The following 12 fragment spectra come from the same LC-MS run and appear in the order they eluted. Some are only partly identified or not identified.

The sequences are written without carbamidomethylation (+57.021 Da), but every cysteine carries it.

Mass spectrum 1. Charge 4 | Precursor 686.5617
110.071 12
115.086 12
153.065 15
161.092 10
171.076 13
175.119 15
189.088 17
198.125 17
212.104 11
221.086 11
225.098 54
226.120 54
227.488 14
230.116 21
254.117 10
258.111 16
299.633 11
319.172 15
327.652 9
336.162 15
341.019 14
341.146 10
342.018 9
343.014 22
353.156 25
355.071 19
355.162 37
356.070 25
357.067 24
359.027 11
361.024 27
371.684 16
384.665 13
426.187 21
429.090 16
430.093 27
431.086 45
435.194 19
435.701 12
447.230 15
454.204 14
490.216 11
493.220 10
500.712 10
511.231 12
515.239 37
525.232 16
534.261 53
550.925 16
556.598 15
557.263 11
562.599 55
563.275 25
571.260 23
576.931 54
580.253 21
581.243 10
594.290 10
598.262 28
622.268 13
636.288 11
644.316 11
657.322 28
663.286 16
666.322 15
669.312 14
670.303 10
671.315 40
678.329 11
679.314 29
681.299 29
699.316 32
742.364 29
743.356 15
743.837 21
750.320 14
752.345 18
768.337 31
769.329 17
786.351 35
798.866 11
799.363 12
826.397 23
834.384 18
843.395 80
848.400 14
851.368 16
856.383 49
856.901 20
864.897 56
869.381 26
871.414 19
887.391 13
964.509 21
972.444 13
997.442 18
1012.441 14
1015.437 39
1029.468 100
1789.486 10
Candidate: SHQTGSTSTQPQ(deam)ESTRGTEAHSQSGR
P(correct): 0.90
Ion assignments:
| m/z | ion |
|---|---|
| 110.071 | immonium H |
| 161.092 | int. ST-28 |
| 171.076 | int. ST-18 |
| 175.119 | y1 |
| 189.088 | int. ST |
| 198.125 | int. QP-28 |
| 225.098 | b2 |
| 226.120 | int. QP |
| 299.633 | b6^2 |
| 319.172 | y3 |
| 327.652 | y6-17^2 |
| 336.162 | y6^2 |
| 341.146 | b7-18^2 |
| 353.156 | b3 |
| 355.162 | int. QPQ(deam) |
| 371.684 | y7^2 |
| 384.665 | b8-18^2 |
| 435.194 | b9-18^2 |
| 447.230 | y4 |
| 454.204 | b4 |
| 493.220 | b5-18 |
| 511.231 | b5 |
| 515.239 | y10^2 |
| 534.261 | y5 |
| 576.931 | y16^3 |
| 580.253 | b6-18 |
| 581.243 | b6-17 |
| 598.262 | b6 |
| 671.315 | y6 |
| 678.329 | y13-18^2 |
| 681.299 | b7-18 |
| 699.316 | b7 |
| 742.364 | y7 |
| 768.337 | b8-18 |
| 786.351 | b8 |
| 856.383 | y16-17^2 |
| 864.897 | y16^2 |
| 869.381 | b9-18 |
| 871.414 | y8 |
| 887.391 | b9 |
| 972.444 | y9 |
| 997.442 | b10-18 |
| 1012.441 | y10-17 |
| 1015.437 | b10 |
| 1029.468 | y10 |

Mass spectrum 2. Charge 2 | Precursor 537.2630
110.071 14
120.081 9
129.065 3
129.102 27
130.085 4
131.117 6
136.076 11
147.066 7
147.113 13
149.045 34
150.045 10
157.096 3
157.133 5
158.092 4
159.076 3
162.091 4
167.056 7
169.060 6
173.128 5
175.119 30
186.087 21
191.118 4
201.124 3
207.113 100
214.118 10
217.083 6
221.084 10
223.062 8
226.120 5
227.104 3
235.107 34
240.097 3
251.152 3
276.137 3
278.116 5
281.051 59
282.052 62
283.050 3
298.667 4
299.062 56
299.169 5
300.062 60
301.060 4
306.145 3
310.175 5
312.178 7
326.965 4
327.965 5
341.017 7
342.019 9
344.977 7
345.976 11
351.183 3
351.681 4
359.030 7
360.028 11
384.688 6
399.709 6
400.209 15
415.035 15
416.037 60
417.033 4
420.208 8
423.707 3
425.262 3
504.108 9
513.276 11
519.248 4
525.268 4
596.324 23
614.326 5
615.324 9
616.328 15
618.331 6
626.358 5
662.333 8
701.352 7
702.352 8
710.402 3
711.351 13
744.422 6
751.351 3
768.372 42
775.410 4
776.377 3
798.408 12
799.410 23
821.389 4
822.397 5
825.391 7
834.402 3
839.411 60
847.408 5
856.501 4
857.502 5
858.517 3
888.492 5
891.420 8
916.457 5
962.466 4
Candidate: SFAGN(deam)GNLHR
P(correct): 0.99
Ion assignments:
| m/z | ion |
|---|---|
| 110.071 | immonium H |
| 120.081 | immonium F |
| 158.092 | y1-17 |
| 175.119 | y1 |
| 207.113 | a2 |
| 235.107 | b2 |
| 276.137 | int. FAG |
| 298.667 | y5^2 |
| 306.145 | b3 |
| 312.178 | y2 |
| 384.688 | y7^2 |
| 420.208 | y8^2 |
| 425.262 | y3 |
| 596.324 | y5 |
| 711.351 | y6 |
| 751.351 | y7-17 |
| 768.372 | y7 |
| 839.411 | y8 |

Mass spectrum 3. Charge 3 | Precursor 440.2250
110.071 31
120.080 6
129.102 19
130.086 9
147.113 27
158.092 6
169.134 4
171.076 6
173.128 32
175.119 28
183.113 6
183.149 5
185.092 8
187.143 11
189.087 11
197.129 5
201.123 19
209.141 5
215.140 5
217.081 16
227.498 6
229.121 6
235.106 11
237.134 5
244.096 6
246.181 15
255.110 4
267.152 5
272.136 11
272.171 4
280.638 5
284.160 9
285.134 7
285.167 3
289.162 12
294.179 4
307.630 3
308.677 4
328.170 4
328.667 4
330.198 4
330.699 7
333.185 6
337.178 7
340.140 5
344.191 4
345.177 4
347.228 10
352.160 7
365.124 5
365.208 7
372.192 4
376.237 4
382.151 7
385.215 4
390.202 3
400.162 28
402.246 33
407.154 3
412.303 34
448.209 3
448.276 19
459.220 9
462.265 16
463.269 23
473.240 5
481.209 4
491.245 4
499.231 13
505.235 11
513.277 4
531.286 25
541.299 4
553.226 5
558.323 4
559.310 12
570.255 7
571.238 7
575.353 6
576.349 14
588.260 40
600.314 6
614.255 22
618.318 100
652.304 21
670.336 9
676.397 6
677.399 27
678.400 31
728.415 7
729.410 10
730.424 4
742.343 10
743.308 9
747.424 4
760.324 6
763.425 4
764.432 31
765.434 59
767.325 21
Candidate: N(deam)TKNEISELNR
P(correct): 0.80
Runners-up: NTKN(deam)EISELNR (0.15)
Too few site-determining ions to place the modification firmly.
Ion assignments under the best match:
| m/z | ion |
|---|---|
| 158.092 | y1-17 |
| 175.119 | y1 |
| 189.087 | a2 |
| 217.081 | b2 |
| 272.136 | y2-17 |
| 289.162 | y2 |
| 344.191 | int. TKN |
| 345.177 | b3 |
| 385.215 | y3-17 |
| 402.246 | y3 |
| 459.220 | b4 |
| 513.277 | y4-18 |
| 531.286 | y4 |
| 570.255 | b5-18 |
| 571.238 | b5-17 |
| 588.260 | b5 |
| 600.314 | y5-18 |
| 618.318 | y5 |

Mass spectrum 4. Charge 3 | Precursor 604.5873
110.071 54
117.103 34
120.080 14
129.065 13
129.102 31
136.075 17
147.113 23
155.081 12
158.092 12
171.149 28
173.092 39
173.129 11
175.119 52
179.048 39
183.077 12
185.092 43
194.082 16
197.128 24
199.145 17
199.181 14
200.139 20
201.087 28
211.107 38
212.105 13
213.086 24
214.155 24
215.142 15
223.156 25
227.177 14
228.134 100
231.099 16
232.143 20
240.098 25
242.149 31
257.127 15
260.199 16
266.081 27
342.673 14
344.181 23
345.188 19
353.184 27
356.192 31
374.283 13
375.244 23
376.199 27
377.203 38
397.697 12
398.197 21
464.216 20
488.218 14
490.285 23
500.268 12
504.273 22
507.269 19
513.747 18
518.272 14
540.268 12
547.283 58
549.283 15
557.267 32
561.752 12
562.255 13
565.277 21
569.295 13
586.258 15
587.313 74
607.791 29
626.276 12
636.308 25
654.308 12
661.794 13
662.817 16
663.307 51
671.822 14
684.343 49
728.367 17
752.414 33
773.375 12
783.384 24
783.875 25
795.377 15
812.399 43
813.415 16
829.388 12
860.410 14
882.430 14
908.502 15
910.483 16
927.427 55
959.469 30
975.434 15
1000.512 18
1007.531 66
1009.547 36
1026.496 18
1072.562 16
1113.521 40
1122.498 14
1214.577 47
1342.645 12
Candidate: AEQCAEFDSHEFQGR with an M+1 precursor
P(correct): 0.99
Ion assignments:
| m/z | ion |
|---|---|
| 110.071 | immonium H |
| 120.080 | immonium F |
| 158.092 | y1-17 |
| 173.092 | a2 |
| 175.119 | y1 |
| 183.077 | b2-18 |
| 201.087 | b2 |
| 232.143 | y2 |
| 488.218 | y8^2 |
| 507.269 | y4 |
| 561.752 | y9^2 |
| 562.255 | y9^2 13C |
| 626.276 | y10^2 |
| 636.308 | y5 |
| 661.794 | y11^2 |
| 773.375 | y6 |
| 860.410 | y7 |
| 975.434 | y8 |
| 1122.498 | y9 |

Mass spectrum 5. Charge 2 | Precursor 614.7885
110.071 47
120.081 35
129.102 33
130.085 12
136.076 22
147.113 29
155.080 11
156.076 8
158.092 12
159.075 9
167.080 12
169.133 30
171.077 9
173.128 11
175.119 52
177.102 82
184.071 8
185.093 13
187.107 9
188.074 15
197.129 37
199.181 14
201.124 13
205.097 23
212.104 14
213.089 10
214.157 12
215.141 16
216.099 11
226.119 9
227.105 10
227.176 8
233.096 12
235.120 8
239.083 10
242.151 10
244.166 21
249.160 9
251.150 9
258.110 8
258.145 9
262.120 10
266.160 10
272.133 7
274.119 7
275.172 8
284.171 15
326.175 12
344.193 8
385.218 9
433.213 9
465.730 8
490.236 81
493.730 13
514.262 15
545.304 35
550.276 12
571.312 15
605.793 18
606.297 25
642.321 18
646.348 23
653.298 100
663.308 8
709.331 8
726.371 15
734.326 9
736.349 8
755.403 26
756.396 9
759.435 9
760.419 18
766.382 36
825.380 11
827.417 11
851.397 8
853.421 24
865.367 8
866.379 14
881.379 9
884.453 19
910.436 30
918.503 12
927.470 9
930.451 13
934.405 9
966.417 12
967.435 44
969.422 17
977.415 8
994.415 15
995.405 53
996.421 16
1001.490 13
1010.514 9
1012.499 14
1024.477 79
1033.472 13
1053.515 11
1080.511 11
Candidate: GFGGGSLYGGGGSR
P(correct): 0.99
Ion assignments:
| m/z | ion |
|---|---|
| 120.081 | immonium F |
| 136.076 | immonium Y |
| 158.092 | y1-17 |
| 175.119 | y1 |
| 177.102 | a2 |
| 205.097 | b2 |
| 258.145 | int. GSL |
| 262.120 | b3 |
| 433.213 | y5 |
| 490.236 | y6 |
| 653.298 | y7 |
| 766.382 | y8 |
| 853.421 | y9 |
| 910.436 | y10 |
| 967.435 | b12 |
| 1024.477 | y12 |

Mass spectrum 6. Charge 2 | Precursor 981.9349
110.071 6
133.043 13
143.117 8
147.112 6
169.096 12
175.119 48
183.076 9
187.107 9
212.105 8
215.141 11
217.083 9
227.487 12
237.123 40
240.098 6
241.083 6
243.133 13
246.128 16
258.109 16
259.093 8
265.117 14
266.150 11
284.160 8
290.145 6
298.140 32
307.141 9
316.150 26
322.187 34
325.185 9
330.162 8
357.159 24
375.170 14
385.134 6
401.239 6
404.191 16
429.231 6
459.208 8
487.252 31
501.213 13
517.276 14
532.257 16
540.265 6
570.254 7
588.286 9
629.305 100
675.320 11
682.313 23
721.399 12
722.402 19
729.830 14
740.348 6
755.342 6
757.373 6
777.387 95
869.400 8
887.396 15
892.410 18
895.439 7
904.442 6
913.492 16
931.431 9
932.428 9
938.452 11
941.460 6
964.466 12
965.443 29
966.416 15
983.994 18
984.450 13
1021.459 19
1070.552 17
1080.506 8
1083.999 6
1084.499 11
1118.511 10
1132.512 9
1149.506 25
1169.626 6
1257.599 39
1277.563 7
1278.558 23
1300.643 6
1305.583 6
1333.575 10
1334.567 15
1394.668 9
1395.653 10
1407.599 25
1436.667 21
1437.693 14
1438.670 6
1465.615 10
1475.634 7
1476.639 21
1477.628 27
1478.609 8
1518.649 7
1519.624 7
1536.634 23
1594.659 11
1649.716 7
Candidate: LTCIGN(deam)GEWSSQPPQCK
P(correct): 0.90
Ion assignments:
| m/z | ion |
|---|---|
| 133.043 | immonium C(cam) |
| 147.112 | y1 |
| 215.141 | b2 |
| 307.141 | y2 |
| 357.159 | b3-18 |
| 375.170 | b3 |
| 532.257 | y4 |
| 629.305 | y5 |
| 740.348 | y6-17 |
| 757.373 | y6 |
| 931.431 | y8 |
| 932.428 | y8 13C |
| 1334.567 | b12 |
| 1475.634 | y13 |

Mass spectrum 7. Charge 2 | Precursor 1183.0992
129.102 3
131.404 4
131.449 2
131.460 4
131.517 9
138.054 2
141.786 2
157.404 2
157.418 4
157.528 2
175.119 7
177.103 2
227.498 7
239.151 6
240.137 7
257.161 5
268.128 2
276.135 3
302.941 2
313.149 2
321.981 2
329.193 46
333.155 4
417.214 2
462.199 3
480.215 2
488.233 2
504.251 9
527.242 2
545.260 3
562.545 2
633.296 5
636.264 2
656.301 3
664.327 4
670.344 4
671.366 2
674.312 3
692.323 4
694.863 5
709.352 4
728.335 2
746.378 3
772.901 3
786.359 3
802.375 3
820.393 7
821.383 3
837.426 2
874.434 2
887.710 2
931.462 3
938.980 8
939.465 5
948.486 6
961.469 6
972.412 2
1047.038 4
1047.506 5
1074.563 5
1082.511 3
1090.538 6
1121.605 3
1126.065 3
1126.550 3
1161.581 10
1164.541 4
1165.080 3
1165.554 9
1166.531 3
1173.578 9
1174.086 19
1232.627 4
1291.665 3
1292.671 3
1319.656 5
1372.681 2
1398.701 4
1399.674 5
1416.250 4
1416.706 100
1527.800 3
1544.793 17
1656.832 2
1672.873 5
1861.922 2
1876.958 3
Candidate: LASSEGFQKPSASLSQLESQNR with an M+1 precursor
P(correct): 0.99
Ion assignments:
| m/z | ion |
|---|---|
| 175.119 | y1 |
| 257.161 | int. QK |
| 276.135 | int. FQ |
| 333.155 | int. GFQ |
| 417.214 | y3 |
| 462.199 | int. EGFQ |
| 488.233 | b5 |
| 504.251 | y4 |
| 527.242 | b6-18 |
| 545.260 | b6 |
| 633.296 | y5 |
| 664.327 | a7 |
| 674.312 | b7-18 |
| 692.323 | b7 |
| 746.378 | y6 |
| 772.901 | y14^2 |
| 802.375 | b8-18 |
| 820.393 | b8 |
| 874.434 | y7 |
| 931.462 | b9-17 |
| 938.980 | y17^2 |
| 948.486 | b9 |
| 961.469 | y8 |
| 1074.563 | y9 |
| 1090.538 | y20^2 |
| 1126.065 | y21^2 |
| 1161.581 | y10 |
| 1173.578 | precursor-18^2 |
| 1174.086 | precursor-17^2 |
| 1232.627 | y11 |
| 1319.656 | y12 |
| 1398.701 | y13-18 |
| 1399.674 | y13-17 |
| 1416.706 | y13 |
| 1527.800 | y14-17 |
| 1544.793 | y14 |
| 1672.873 | y15 |
| 1876.958 | y17 |

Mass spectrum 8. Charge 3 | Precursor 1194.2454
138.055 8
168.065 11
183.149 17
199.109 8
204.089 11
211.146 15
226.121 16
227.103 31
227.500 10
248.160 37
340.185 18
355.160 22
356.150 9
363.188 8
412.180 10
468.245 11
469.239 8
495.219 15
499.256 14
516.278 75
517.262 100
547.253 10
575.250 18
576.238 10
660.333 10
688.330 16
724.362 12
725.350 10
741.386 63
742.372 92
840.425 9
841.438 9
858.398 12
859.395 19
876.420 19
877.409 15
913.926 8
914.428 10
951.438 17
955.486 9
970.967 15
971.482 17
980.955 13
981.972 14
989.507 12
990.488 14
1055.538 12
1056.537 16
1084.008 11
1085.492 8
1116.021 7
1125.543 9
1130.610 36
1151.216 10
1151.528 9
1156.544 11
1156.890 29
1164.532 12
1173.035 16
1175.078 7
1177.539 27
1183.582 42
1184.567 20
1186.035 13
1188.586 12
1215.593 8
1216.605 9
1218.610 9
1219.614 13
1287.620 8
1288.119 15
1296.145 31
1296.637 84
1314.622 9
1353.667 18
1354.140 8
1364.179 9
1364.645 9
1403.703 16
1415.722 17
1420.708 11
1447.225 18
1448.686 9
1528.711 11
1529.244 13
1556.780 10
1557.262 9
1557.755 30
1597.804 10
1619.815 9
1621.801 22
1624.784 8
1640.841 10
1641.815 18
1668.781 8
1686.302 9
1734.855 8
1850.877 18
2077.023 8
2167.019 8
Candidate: IPEQGYSTLPEPCPVRDPEPVYTNVPQPGN(deam)TK
P(correct): 0.99
Ion assignments:
| m/z | ion |
|---|---|
| 183.149 | a2 |
| 199.109 | int. PE-28 |
| 211.146 | b2 |
| 226.121 | int. PQ |
| 227.103 | int. PE |
| 248.160 | y2 |
| 340.185 | b3 |
| 355.160 | int. PEQ |
| 363.188 | y3 |
| 468.245 | b4 |
| 469.239 | y9-18^2 |
| 495.219 | int. PQPGN(deam) |
| 499.256 | y5-18 |
| 517.262 | y5 |
| 575.250 | int. PEQGY |
| 660.333 | a6 |
| 688.330 | b6 |
| 724.362 | y7-18 |
| 725.350 | y7-17 |
| 742.372 | y7 |
| 841.438 | y8 |
| 858.398 | b8-18 |
| 859.395 | b8-17 |
| 876.420 | b8 |
| 955.486 | y9 |
| 971.482 | b9-18 |
| 989.507 | b9 |
| 1056.537 | y10 |
| 1175.078 | y21-17^2 |
| 1183.582 | y21^2 |
| 1188.586 | precursor-17^3 |
| 1215.593 | b11 |
| 1216.605 | b11 13C |
| 1219.614 | y11 |
| 1287.620 | y23-18^2 |
| 1288.119 | y23-17^2 |
| 1296.637 | y23^2 |
| 1403.703 | y25^2 |
| 1415.722 | y13 |
| 1447.225 | y26^2 |
| 1528.711 | y27^2 |
| 1557.262 | y28^2 |
| 1557.755 | y28^2 13C |
| 1624.784 | y15-17 |
| 1641.815 | y15 |
| 1668.781 | b15 |

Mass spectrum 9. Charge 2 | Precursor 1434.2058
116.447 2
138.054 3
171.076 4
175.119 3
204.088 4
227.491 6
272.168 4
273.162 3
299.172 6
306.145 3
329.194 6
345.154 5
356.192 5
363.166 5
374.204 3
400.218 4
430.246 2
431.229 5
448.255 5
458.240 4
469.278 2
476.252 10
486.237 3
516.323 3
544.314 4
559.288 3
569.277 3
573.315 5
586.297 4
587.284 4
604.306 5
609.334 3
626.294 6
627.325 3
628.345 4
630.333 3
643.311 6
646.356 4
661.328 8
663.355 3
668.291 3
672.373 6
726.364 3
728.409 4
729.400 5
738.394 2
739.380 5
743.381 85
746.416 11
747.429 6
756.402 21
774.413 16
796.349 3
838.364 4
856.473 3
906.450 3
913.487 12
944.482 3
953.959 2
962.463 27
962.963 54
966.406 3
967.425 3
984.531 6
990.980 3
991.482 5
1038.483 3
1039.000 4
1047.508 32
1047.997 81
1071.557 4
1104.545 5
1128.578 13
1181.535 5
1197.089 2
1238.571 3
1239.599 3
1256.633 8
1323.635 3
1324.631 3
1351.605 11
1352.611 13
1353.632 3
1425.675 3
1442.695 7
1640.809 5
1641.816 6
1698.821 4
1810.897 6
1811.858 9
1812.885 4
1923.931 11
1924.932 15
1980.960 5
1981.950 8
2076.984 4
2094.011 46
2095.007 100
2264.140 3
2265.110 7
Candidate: GFTGLQGLP(ox)GP(ox)P(ox)GPTGEQGSAGIP(ox)GPFGPR
P(correct): 0.70
Ion assignments:
| m/z | ion |
|---|---|
| 171.076 | int. P(ox)G |
| 175.119 | y1 |
| 272.168 | y2 |
| 299.172 | int. GLQ |
| 306.145 | b3 |
| 329.194 | y3 |
| 345.154 | b4-18 |
| 356.192 | int. GLQG |
| 363.166 | b4 |
| 400.218 | int. TGLQ |
| 448.255 | a5 |
| 458.240 | b5-18 |
| 476.252 | b5 |
| 573.315 | y5 |
| 586.297 | b6-18 |
| 587.284 | b6-17 |
| 604.306 | b6 |
| 630.333 | y6 |
| 643.311 | b7-18 |
| 661.328 | b7 |
| 726.364 | y7-17 |
| 743.381 | y7 |
| 746.416 | a8 |
| 756.402 | b8-18 |
| 774.413 | b8 |
| 856.473 | y8 |
| 913.487 | y9 |
| 944.482 | b10 |
| 953.959 | y20-17^2 |
| 962.463 | y20^2 |
| 962.963 | y20^2 13C |
| 984.531 | y10 |
| 990.980 | y21^2 |
| 991.482 | y21^2 13C |
| 1038.483 | y22-18^2 |
| 1039.000 | y22-17^2 |
| 1047.508 | y22^2 |
| 1071.557 | y11 |
| 1128.578 | y12 |
| 1239.599 | y13-17 |
| 1256.633 | y13 |
| 1323.635 | y28-17^2 |
| 1324.631 | b14 |
| 1425.675 | b15 |
| 1442.695 | y15 |
| 1640.809 | y17 |
| 1641.816 | y17 13C |
| 1810.897 | y19 |
| 1923.931 | y20 |
| 1924.932 | y20 13C |
| 1980.960 | y21 |
| 1981.950 | y21 13C |
| 2076.984 | y22-17 |
| 2094.011 | y22 |
| 2095.007 | y22 13C |

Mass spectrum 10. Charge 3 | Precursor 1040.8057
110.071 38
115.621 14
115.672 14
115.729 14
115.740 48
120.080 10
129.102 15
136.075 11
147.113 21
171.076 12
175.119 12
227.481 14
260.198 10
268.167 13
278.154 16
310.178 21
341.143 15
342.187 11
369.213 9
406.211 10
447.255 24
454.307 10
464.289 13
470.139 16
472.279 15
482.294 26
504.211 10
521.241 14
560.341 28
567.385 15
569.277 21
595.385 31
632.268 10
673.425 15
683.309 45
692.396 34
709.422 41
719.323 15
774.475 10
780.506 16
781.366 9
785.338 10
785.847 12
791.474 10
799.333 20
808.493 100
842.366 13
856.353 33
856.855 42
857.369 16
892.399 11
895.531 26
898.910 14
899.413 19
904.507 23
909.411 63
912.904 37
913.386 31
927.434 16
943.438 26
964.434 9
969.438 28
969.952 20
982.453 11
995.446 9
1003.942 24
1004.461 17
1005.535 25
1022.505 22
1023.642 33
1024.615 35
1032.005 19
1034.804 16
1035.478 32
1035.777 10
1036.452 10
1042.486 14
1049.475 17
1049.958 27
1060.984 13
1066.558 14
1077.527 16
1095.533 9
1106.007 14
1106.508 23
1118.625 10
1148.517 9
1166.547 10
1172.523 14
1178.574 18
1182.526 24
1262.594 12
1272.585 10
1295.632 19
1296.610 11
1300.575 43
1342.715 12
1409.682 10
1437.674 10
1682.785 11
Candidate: NARPEDLMNMQHCNLLCLPENYQMK with an M+1 precursor
P(correct): 0.90
Ion assignments:
| m/z | ion |
|---|---|
| 110.071 | immonium H |
| 129.102 | y1-18 |
| 136.075 | immonium Y |
| 147.113 | y1 |
| 278.154 | y2 |
| 341.143 | int. PEN |
| 342.187 | b3 |
| 406.211 | y3 |
| 504.211 | int. PENY |
| 521.241 | b9^2 |
| 569.277 | y4 |
| 632.268 | int. PENYQ |
| 683.309 | b6 |
| 719.323 | b12^2 |
| 799.333 | b13^2 |
| 856.353 | b14^2 |
| 856.855 | b14^2 13C |
| 892.399 | y7-17 |
| 909.411 | y7 |
| 912.904 | b15^2 |
| 927.434 | b8 |
| 969.438 | b16^2 |
| 1022.505 | y8 |
| 1034.804 | precursor-17^3 |
| 1049.475 | b17^2 |
| 1106.007 | b18^2 |
| 1106.508 | b18^2 13C |
| 1172.523 | b10 |
| 1182.526 | y9 |
| 1272.585 | a11 |
| 1295.632 | y10 |
| 1300.575 | b11 |
| 1682.785 | y13 |

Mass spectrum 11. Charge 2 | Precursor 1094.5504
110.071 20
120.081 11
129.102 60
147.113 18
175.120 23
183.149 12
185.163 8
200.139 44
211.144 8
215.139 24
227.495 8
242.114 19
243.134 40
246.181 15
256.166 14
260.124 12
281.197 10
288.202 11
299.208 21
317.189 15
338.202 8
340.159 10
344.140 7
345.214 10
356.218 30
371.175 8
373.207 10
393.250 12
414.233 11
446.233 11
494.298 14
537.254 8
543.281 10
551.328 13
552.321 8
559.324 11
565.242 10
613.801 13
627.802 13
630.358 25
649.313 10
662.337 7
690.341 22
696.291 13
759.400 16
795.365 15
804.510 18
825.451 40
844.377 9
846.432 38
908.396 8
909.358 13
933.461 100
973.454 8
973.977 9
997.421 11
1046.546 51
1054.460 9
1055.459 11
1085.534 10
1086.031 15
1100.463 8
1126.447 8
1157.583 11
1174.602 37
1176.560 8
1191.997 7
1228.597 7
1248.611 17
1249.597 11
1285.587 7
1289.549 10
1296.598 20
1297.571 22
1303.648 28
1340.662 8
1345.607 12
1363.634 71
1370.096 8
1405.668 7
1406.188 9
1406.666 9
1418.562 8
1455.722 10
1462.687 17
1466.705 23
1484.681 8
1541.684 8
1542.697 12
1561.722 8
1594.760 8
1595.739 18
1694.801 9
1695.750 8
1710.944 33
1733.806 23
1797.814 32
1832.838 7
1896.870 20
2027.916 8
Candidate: EILVGDVGQTVDDPYATFVK plus a sodium ion in place of a proton (+21.982 Da), site not determined
P(correct): 0.90
Ion assignments:
| m/z | ion |
|---|---|
| 120.081 | immonium F |
| 129.102 | y1-18 |
| 147.113 | y1 |
| 215.139 | a2 |
| 243.134 | b2 |
| 246.181 | y2 |
| 356.218 | b3 |
| 393.250 | y3 |
| 494.298 | y4 |
| 825.451 | y7 |
| 1085.534 | precursor-18^2 |
| 1086.031 | precursor-17^2 |
| 1176.560 | y10 |
| 1248.611 | b12 |
| 1363.634 | b13 |
| 1405.668 | y12 |
| 1406.666 | y12 13C |
| 1462.687 | y13 |
| 1694.801 | b16 |
| 1733.806 | y16 |

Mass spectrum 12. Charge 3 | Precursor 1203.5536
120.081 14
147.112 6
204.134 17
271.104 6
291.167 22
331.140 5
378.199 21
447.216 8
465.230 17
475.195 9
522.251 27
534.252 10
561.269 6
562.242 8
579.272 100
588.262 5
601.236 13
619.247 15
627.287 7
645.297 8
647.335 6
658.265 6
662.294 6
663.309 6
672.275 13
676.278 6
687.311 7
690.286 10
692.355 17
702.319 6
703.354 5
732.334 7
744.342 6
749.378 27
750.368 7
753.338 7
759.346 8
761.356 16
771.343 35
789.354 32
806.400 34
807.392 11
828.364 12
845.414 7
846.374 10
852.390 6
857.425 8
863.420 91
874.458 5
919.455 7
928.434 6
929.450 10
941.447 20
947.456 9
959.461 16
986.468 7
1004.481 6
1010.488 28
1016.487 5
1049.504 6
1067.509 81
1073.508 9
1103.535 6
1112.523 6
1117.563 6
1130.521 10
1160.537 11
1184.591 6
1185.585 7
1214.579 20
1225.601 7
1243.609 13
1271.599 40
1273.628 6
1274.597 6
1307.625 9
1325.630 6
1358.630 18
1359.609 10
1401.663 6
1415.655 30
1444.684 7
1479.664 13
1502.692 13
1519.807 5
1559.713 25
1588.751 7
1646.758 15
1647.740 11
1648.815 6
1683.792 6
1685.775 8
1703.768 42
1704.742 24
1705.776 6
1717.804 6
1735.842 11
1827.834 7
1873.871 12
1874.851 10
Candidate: SM(ox)FFFLAQTEQGDIFKITLETDEDMVTEIR and a calcium ion in place of two protons (+37.947 Da), position not fixed by the fragments
P(correct): 0.20
Runners-up: MSDGLDNEEKPPAPPLRMNSNNRDSSALNHSSK (0.20)
The fragments do not clearly separate these candidates.
Ion assignments under the best match:
| m/z | ion |
|---|---|
| 120.081 | immonium F |
| 658.265 | b5-18 |
| 676.278 | b5 |
| 771.343 | b6-18 |
| 789.354 | b6 |
| 845.414 | y7-18 |
| 863.420 | y7 |
| 1010.488 | b17^2 |
| 1103.535 | y18^2 |
| 1117.563 | b19^2 |
| 1401.663 | y24-18^2 |
| 1717.804 | b29^2 |

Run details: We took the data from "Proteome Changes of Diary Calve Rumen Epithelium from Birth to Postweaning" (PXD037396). Sampled organism(s): Bos taurus. Experimental condition: strain: Holstein; material: rumen epithelium. The protease used was trypsin. These are HCD spectra acquired on Q Exactive HF.